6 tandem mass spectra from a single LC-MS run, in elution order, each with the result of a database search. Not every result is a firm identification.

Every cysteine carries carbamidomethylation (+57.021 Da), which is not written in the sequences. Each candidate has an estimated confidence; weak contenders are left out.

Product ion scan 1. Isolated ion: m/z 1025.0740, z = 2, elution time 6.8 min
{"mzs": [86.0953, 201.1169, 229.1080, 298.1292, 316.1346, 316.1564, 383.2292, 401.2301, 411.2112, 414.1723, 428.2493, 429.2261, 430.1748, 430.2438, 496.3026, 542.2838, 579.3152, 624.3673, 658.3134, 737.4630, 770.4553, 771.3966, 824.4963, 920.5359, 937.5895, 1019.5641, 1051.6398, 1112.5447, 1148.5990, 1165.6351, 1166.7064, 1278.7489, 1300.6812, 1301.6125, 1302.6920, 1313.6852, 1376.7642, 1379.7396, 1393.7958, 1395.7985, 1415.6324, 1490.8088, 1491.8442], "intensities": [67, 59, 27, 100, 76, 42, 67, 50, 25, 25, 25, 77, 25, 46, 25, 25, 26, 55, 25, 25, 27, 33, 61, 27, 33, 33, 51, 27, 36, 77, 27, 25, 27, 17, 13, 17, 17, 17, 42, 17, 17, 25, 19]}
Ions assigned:
| m/z | ion |
|---|---|
| 86.0953 | immonium L/I |
| 316.1564 | b3+ |
| 428.2493 | internal NISL |
| 429.2261 | b4+ |
| 737.4630 | y6+ |
| 771.3966 | b7+ |
| 824.4963 | y7+ |
| 937.5895 | y8+ |
| 1051.6398 | y9+ |
| 1112.5447 | b10+ |
| 1278.7489 | y11+ |
| 1376.7642 | y12-NH3+ |
| 1393.7958 | y12+ |
| 1490.8088 | y13-NH3+ |
Call: ISDILNDINNISLQLHVK
Conf.: 90%

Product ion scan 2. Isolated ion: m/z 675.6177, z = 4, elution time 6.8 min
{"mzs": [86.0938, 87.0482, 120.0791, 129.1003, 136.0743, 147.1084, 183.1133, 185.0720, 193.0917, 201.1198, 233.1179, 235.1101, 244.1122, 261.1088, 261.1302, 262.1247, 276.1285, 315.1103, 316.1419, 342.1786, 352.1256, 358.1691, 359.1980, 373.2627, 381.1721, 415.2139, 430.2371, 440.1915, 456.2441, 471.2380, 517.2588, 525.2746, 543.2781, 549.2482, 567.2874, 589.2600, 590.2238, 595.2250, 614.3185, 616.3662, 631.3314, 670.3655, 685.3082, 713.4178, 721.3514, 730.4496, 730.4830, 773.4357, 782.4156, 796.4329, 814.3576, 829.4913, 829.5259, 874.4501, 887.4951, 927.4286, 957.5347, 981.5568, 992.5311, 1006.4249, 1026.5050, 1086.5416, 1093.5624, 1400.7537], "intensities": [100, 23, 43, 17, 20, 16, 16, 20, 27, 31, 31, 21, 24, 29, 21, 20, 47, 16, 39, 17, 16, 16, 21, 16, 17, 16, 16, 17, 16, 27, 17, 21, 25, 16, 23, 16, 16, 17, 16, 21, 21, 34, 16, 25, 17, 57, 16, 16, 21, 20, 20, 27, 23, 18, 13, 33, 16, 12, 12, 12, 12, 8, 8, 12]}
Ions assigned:
| m/z | ion |
|---|---|
| 86.0938 | immonium L/I |
| 136.0743 | immonium Y |
| 183.1133 | b2-H2O+ |
| 201.1198 | b2+ |
| 342.1786 | internal NNL |
| 415.2139 | b4+ |
| 456.2441 | internal LDVQ |
| 525.2746 | b5-H2O+ |
| 543.2781 | b5+ |
| 713.4178 | y7-NH3+ |
| 730.4496 | y7+ |
| 796.4329 | b8-H2O+ |
| 829.5259 | y8+ |
Call: SLDVQITGLPYINDNNLVNSGVILK
Conf.: 60%

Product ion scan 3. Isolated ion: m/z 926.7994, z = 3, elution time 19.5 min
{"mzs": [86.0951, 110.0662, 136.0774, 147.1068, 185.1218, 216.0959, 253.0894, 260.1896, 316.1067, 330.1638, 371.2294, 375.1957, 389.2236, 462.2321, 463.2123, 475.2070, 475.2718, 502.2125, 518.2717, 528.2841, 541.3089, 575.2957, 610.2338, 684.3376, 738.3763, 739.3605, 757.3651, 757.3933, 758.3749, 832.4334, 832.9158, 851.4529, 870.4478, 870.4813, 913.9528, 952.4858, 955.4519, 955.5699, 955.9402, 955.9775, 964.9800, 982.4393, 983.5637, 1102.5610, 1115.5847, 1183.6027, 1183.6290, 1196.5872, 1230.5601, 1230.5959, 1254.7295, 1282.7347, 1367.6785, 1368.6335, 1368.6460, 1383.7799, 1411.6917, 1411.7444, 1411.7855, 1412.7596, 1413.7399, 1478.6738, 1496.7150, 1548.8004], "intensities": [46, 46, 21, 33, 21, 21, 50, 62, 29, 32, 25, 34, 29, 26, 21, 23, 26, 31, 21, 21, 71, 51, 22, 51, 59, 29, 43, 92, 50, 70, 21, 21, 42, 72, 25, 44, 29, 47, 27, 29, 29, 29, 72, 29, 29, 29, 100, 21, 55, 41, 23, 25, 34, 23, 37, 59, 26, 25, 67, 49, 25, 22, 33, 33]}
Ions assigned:
| m/z | ion |
|---|---|
| 86.0951 | immonium L/I |
| 136.0774 | immonium Y |
| 371.2294 | y3-H2O+ |
| 518.2717 | y4+ |
| 541.3089 | b5+ |
| 575.2957 | y5+ |
| 684.3376 | y11++ |
| 738.3763 | y6+ |
| 739.3605 | b7-H2O+ |
| 757.3933 | b7+ |
| 832.4334 | b15++ |
| 851.4529 | y7+ |
| 870.4813 | b8+ |
| 913.9528 | b16++ |
| 952.4858 | y8+ |
| 955.4519 | b17-H2O++ |
| 955.9775 | b17-NH3++ |
| 983.5637 | b9+ |
| 1102.5610 | b19++ |
| 1183.6290 | b11+ |
| 1230.5959 | y10+ |
| 1411.7444 | b13+ |
| 1478.6738 | y12-H2O+ |
| 1496.7150 | y12+ |
| 1548.8004 | b14+ |
Call: VRLGDTDLIAEVEHDYTIYGEELK
Conf.: 99%

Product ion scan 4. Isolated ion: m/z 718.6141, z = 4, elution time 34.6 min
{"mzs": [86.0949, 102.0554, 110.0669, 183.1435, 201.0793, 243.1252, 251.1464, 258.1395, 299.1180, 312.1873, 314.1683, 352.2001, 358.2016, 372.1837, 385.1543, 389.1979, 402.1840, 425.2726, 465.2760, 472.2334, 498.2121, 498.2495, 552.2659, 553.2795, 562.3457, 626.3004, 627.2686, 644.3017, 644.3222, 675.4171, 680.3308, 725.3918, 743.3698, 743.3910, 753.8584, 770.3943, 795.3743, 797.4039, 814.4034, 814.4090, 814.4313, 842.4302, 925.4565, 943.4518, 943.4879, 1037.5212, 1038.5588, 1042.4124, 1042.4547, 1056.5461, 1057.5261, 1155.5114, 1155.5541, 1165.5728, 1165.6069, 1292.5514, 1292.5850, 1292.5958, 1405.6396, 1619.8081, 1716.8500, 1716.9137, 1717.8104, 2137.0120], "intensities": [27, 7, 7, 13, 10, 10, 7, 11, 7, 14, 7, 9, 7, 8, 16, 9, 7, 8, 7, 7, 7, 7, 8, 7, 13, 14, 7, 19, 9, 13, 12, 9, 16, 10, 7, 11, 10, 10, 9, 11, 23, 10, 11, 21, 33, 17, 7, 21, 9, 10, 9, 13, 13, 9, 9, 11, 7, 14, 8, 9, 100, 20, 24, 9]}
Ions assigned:
| m/z | ion |
|---|---|
| 86.0949 | immonium L/I |
| 102.0554 | immonium E |
| 352.2001 | internal TLH |
| 372.1837 | y3-NH3+ |
| 385.1543 | b3-NH3+ |
| 402.1840 | b3+ |
| 498.2121 | internal HLSC |
| 626.3004 | b5-H2O+ |
| 627.2686 | b5-NH3+ |
| 644.3017 | b5+ |
| 675.4171 | internal PITLHL |
| 680.3308 | y5+ |
| 743.3698 | b6+ |
| 743.3910 | y19+++ |
| 753.8584 | y12++ |
| 795.3743 | y6+ |
| 814.4090 | b7+ |
| 925.4565 | b8-H2O+ |
| 943.4518 | b8+ |
| 1042.4124 | y8+ |
| 1056.5461 | b9+ |
| 1155.5114 | y9+ |
| 1292.5850 | y10+ |
| 1405.6396 | y11+ |
| 1619.8081 | y13+ |
| 1716.8500 | y14+ |
| 1716.9137 | b15+ |
Call: QCLLEVAELVPITLHLSCDQYNQK
Conf.: 99%

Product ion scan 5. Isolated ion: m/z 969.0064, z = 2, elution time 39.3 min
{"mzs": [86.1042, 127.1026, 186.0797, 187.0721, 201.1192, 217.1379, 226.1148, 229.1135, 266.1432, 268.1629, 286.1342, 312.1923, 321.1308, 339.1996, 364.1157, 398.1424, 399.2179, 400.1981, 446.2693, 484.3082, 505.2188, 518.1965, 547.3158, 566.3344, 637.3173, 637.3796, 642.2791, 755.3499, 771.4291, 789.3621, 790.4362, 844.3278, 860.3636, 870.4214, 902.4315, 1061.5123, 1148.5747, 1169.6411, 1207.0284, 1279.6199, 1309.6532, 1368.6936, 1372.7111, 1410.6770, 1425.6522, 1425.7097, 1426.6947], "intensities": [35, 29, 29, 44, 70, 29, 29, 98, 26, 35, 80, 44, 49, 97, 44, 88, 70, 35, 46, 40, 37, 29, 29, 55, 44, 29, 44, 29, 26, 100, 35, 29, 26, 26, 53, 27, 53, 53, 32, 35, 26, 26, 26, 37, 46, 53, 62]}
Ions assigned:
| m/z | ion |
|---|---|
| 201.1192 | a2+ |
| 229.1135 | b2+ |
| 399.2179 | b4+ |
| 505.2188 | y4+ |
| 642.2791 | y5+ |
| 789.3621 | y6+ |
| 902.4315 | y7+ |
| 1148.5747 | y9+ |
| 1425.6522 | y12+ |
Call: DLLGIGGYFVLFHNEDK
Conf.: 90%

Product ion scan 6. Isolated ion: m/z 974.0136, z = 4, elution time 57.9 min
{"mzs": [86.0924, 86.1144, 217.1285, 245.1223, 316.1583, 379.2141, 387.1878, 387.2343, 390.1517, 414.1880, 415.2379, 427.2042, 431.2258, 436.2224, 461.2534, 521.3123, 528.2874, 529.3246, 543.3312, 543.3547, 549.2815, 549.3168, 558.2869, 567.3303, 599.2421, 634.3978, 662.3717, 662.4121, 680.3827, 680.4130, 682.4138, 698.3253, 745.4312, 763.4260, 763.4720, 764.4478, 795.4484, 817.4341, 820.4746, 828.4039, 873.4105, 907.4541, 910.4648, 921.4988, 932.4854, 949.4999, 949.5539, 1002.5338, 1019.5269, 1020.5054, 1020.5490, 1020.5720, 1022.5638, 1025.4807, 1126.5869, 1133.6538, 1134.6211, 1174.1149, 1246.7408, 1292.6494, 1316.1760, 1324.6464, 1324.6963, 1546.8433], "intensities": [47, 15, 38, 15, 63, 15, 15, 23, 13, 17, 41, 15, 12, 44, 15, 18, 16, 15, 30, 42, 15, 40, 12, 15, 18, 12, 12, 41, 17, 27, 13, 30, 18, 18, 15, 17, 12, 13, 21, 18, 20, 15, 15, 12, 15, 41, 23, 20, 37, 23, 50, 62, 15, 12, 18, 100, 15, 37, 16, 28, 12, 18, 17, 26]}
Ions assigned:
| m/z | ion |
|---|---|
| 379.2141 | internal LGHA |
| 390.1517 | internal HDH |
| 415.2379 | internal PFAV |
| 436.2224 | b5+ |
| 543.3547 | y5+ |
| 549.3168 | b6+ |
| 558.2869 | y10-NH3++ |
| 567.3303 | b12++ |
| 662.4121 | b7+ |
| 680.4130 | y6+ |
| 745.4312 | b8-H2O+ |
| 795.4484 | y7+ |
| 820.4746 | b9+ |
| 910.4648 | y16++ |
| 932.4854 | y8+ |
| 949.4999 | b10+ |
| 1002.5338 | b11-H2O+ |
| 1019.5269 | y9+ |
| 1020.5490 | b11+ |
| 1133.6538 | b12+ |
| 1174.1149 | y21++ |
| 1246.7408 | b13+ |
| 1292.6494 | y11+ |
| 1546.8433 | b16+ |
Call: GLGHAILTGEALIGNEPFAVILADDLCISHDHPSVLK
Conf.: 90%

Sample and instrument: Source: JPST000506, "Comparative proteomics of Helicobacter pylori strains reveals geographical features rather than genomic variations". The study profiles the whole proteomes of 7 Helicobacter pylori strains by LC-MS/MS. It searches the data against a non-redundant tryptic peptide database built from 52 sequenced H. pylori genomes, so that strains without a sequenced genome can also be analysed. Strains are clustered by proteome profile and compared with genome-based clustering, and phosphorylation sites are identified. Proteins were proteolysed with trypsin.